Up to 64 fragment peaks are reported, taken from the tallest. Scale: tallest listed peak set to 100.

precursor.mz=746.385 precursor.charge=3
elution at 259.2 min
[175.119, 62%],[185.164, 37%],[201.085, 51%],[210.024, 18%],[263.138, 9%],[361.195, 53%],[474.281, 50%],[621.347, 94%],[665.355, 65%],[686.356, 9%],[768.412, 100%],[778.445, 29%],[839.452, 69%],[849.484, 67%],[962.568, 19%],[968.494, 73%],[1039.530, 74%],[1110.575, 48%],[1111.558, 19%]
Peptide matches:
#1 VLDGLGMLAEQAAEAFFIWR (99%)
Molecular formula: C104H157N25O28S; Theoretical neutral mass: 2236.1351 Da; Matched intensity: 76%; Bonds covered: 10 of 19; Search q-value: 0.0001; Order taken from the database: V1-M7, L8-Q11
Annotated peaks: 175.12 y1 | 185.16 a2 | 201.09 internal AE | 361.20 y2 | 474.28 y3 | 621.35 y4 | 686.36 b7 | 768.41 y5 | 839.45 y6 | 968.49 y7 | 1039.53 y8 | 1110.58 y9

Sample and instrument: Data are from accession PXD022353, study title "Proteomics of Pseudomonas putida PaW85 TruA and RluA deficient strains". The biological source of the sample is Pseudomonas putida KT2440. Protease for the digest: trypsin. The instrument in this experiment was LTQ Orbitrap XL.